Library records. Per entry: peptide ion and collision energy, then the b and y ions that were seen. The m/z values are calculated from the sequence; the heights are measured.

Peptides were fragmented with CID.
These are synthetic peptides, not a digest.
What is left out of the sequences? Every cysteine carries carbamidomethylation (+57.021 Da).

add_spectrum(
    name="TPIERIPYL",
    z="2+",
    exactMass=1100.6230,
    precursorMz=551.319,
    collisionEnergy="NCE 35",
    mz=[199.108, 295.165, 312.192, 355.713, 392.218, 395.727, 404.240, 441.234, 452.269, 485.771, 500.795, 505.302, 597.336, 661.403, 710.420, 790.446, 807.472, 903.530, 970.536, 1000.583],
    intensity=[0.080, 0.070, 0.090, 0.050, 0.670, 0.040, 0.230, 0.080, 0.280, 0.890, 1.000, 0.100, 0.140, 0.180, 0.970, 0.420, 0.020, 0.380, 0.110, 0.030],
    annotation=["b2", "y2", "b3", "b6++", "y3", "y6++", "b7++", "b4", "y7++", "b8++", "y8++", "y4", "b5", "y5", "b6", "y6", "b7", "y7", "b8", "y8"]
)

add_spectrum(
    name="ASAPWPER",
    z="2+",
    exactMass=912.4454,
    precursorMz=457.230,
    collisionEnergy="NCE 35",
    mz=[230.114, 342.677, 378.195, 401.214, 513.246, 587.294, 684.346, 755.383],
    intensity=[0.030, 1.000, 0.440, 0.100, 0.060, 0.020, 0.370, 0.040],
    annotation=["b3", "y5++", "y6++", "y3", "b5", "y4", "y5", "y6"]
)

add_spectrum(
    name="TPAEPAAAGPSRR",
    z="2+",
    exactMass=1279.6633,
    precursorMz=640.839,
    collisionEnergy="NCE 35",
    mz=[270.145, 399.187, 441.749, 506.270, 515.305, 541.789, 553.783, 567.277, 572.326, 590.315, 709.352, 714.401, 785.438, 882.490, 1011.533, 1106.559],
    intensity=[0.050, 0.120, 1.000, 0.150, 0.030, 0.350, 0.020, 0.030, 0.070, 0.080, 0.040, 0.030, 0.020, 0.200, 0.020, 0.110],
    annotation=["b3", "b4", "y9++", "y10++", "y4", "y11++", "b12++", "b6", "y5", "y12++", "b8", "y7", "y8", "y9", "y10", "b12"]
)

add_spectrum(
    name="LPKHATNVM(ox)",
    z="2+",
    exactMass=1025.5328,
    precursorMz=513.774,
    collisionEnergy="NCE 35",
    mz=[166.053, 211.144, 265.122, 339.239, 379.165, 381.716, 408.705, 431.251, 457.232, 476.298, 480.212, 547.335, 551.249, 648.383, 688.308, 762.426, 816.403, 861.494, 913.456],
    intensity=[0.299, 0.062, 0.186, 0.134, 0.134, 0.031, 0.206, 0.691, 1.000, 0.031, 0.268, 0.217, 0.082, 0.227, 0.247, 0.196, 0.155, 0.680, 0.062],
    annotation=["y1", "b2", "y2", "b3", "y3", "b7++", "y7++", "b8++", "y8++", "b4", "y4", "b5", "y5", "b6", "y6", "b7", "y7", "b8", "y8"]
)

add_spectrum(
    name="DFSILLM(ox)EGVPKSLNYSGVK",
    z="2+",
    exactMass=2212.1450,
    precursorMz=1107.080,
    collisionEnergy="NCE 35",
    mz=[390.235, 463.219, 553.298, 576.303, 667.341, 689.387, 717.371, 773.913, 780.425, 819.432, 830.934, 836.422, 867.457, 875.974, 912.466, 932.516, 955.982, 965.465, 976.032, 984.493, 995.552, 1022.486, 1034.027, 1049.566, 1092.605, 1121.555, 1191.673, 1218.608, 1248.695, 1377.737, 1433.734, 1524.773, 1546.819, 1637.857, 1750.941],
    intensity=[0.027, 0.027, 0.054, 0.054, 0.054, 0.054, 0.054, 0.027, 0.081, 0.135, 0.054, 0.135, 0.162, 0.108, 0.054, 0.054, 0.027, 0.054, 0.081, 0.054, 0.054, 0.081, 0.081, 0.162, 1.000, 0.081, 0.081, 0.027, 0.297, 0.135, 0.081, 0.135, 0.027, 0.081, 0.027],
    annotation=["y4", "b4", "y5", "b5", "y6", "b6", "b13++", "b14++", "y7", "y15++", "b15++", "b7", "y8", "y16++", "b16++", "y17++", "b17++", "b8", "y18++", "b18++", "y9", "b9", "b19++", "y19++", "y10", "b10", "y11", "b11", "y12", "y13", "b13", "y14", "b14", "y15", "y16"]
)

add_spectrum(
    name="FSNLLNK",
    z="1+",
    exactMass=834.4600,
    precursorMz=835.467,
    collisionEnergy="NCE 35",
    mz=[235.108, 261.156, 349.151, 374.240, 462.235, 487.324, 575.319, 601.367, 688.399, 689.362],
    intensity=[0.020, 0.280, 0.640, 0.480, 1.000, 0.240, 0.570, 0.400, 0.060, 0.280],
    annotation=["b2", "y2", "b3", "y3", "b4", "y4", "b5", "y5", "y6", "b6"]
)

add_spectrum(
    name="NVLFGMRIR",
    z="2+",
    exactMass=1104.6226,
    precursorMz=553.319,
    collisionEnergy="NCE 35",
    mz=[175.119, 214.119, 288.203, 316.687, 327.203, 390.221, 409.721, 444.304, 446.763, 466.263, 474.271, 496.297, 531.293, 575.345, 632.366, 779.435, 818.434, 892.519, 931.518],
    intensity=[0.353, 0.412, 0.177, 0.118, 0.588, 0.353, 0.059, 0.235, 0.765, 0.118, 0.118, 0.412, 1.000, 0.118, 0.588, 1.000, 0.471, 0.588, 0.588],
    annotation=["y1", "b2", "y2", "y5++", "b3", "y6++", "b7++", "y3", "y7++", "b8++", "b4", "y8++", "b5", "y4", "y5", "y6", "b7", "y7", "b8"]
)

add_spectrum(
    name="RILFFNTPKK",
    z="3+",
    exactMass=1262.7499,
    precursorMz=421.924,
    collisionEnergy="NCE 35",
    mz=[147.113, 237.158, 294.179, 367.713, 372.261, 383.277, 441.248, 446.756, 473.308, 530.345, 559.329, 587.351, 677.413, 734.420, 791.456, 892.504],
    intensity=[0.071, 0.036, 0.071, 0.143, 0.464, 0.357, 0.036, 0.143, 0.250, 1.000, 0.071, 0.357, 0.214, 0.107, 0.107, 0.036],
    annotation=["y1", "y4++", "y5++", "y6++", "y3", "b3", "y7++", "b7++", "y4", "b4", "b9++", "y5", "b5", "y6", "b6", "b7"]
)

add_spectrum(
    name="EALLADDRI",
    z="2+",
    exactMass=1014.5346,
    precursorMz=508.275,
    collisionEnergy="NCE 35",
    mz=[201.087, 288.203, 314.171, 351.693, 403.230, 408.235, 427.255, 442.727, 443.753, 498.292, 518.257, 589.294, 613.319, 702.378, 815.462, 884.447],
    intensity=[0.060, 0.030, 0.130, 0.060, 0.110, 0.130, 0.140, 0.120, 0.020, 0.130, 0.510, 1.000, 0.030, 0.330, 0.080, 0.040],
    annotation=["b2", "y2", "b3", "y6++", "y3", "y7++", "b4", "b8++", "y8++", "b5", "y4", "y5", "b6", "y6", "y7", "b8"]
)

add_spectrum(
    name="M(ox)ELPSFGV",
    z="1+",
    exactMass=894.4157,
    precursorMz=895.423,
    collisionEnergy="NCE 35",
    mz=[277.085, 322.176, 390.169, 506.261, 574.254, 619.345, 721.323, 778.344],
    intensity=[0.020, 0.040, 0.080, 1.000, 0.040, 0.160, 0.370, 0.140],
    annotation=["b2", "y3", "b3", "y5", "b5", "y6", "b6", "b7"]
)

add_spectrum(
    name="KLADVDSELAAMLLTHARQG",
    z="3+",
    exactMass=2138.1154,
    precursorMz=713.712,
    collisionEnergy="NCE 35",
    mz=[242.186, 284.651, 313.223, 335.175, 360.199, 365.193, 391.717, 428.250, 429.714, 431.236, 448.259, 486.256, 513.779, 521.774, 527.319, 549.298, 557.293, 568.295, 584.816, 622.813, 641.358, 642.346, 669.343, 679.355, 705.880, 729.378, 735.897, 749.396, 782.427, 786.421, 806.909, 854.951, 856.443, 858.420, 890.469, 895.511, 913.957, 949.475, 968.520, 971.504, 1006.018, 1026.551, 1042.542, 1097.588, 1113.579, 1168.625, 1244.619, 1281.710, 1357.703, 1571.835],
    intensity=[0.030, 0.030, 0.030, 0.030, 0.100, 0.020, 0.030, 0.080, 0.010, 0.180, 0.020, 0.040, 0.050, 0.080, 0.050, 0.070, 0.090, 0.320, 0.050, 0.080, 0.130, 0.100, 0.470, 0.110, 0.140, 0.020, 0.010, 0.190, 0.280, 0.090, 0.250, 0.090, 0.420, 0.070, 0.110, 0.200, 0.300, 1.000, 0.150, 0.060, 0.820, 0.080, 0.060, 0.070, 0.130, 0.040, 0.070, 0.020, 0.030, 0.010],
    annotation=["b2", "y5++", "b3", "y6++", "y3", "b7++", "y7++", "b4", "b8++", "y4", "y8++", "b9++", "y9++", "b10++", "b5", "y10++", "b11++", "y5", "y11++", "b12++", "y12++", "b6", "y6", "b13++", "y13++", "b7", "b14++", "y14++", "y7", "b15++", "y15++", "b16++", "y16++", "b8", "b17++", "y8", "y17++", "y18++", "b18++", "b9", "y19++", "y9", "b10", "y10", "b11", "y11", "b12", "y12", "b13", "b15"]
)

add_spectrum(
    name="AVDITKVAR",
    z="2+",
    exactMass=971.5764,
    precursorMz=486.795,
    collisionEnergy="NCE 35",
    mz=[171.113, 175.119, 246.156, 286.140, 287.687, 344.229, 345.224, 399.224, 399.740, 401.743, 451.277, 473.319, 500.271, 574.367, 628.366, 687.451, 727.435, 798.472, 802.478],
    intensity=[0.120, 0.080, 0.060, 0.360, 0.070, 0.130, 0.230, 0.060, 0.030, 1.000, 0.340, 0.270, 0.060, 0.700, 0.020, 0.170, 0.040, 0.040, 0.520],
    annotation=["b2", "y1", "y2", "b3", "y5++", "y6++", "y3", "b4", "b8++", "y7++", "y8++", "y4", "b5", "y5", "b6", "y6", "b7", "b8", "y7"]
)

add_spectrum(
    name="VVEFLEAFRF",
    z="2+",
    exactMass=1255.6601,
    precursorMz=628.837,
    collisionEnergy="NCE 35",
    mz=[199.144, 322.187, 328.187, 465.248, 469.256, 475.255, 529.769, 540.293, 546.298, 579.303, 588.339, 669.336, 717.382, 782.420, 788.419, 929.488, 935.487, 1058.531, 1091.588],
    intensity=[0.030, 0.090, 0.030, 0.030, 0.090, 0.030, 0.070, 0.150, 1.000, 0.090, 0.100, 0.110, 0.070, 0.040, 0.070, 0.060, 0.090, 0.070, 0.110],
    annotation=["b2", "y2", "b3", "y7++", "y3", "b4", "y8++", "y4", "b9++", "y9++", "b5", "y5", "b6", "y6", "b7", "y7", "b8", "y8", "b9"]
)

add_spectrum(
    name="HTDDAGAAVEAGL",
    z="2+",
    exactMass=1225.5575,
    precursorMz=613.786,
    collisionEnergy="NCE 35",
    mz=[189.123, 260.160, 354.141, 370.154, 389.203, 419.688, 469.168, 484.209, 488.271, 519.728, 540.205, 548.239, 559.309, 597.226, 630.346, 668.263, 687.367, 739.301, 758.404, 838.369, 967.412, 1038.449, 1095.470],
    intensity=[0.060, 0.100, 0.030, 0.030, 0.320, 0.080, 0.060, 0.350, 0.230, 0.870, 0.120, 1.000, 0.250, 0.160, 0.010, 0.270, 0.070, 0.280, 0.010, 0.800, 0.400, 0.170, 0.050],
    annotation=["y2", "y3", "b3", "b8++", "y4", "b9++", "b4", "b10++", "y5", "b11++", "b5", "b12++", "y6", "b6", "y7", "b7", "y8", "b8", "y9", "b9", "b10", "b11", "b12"]
)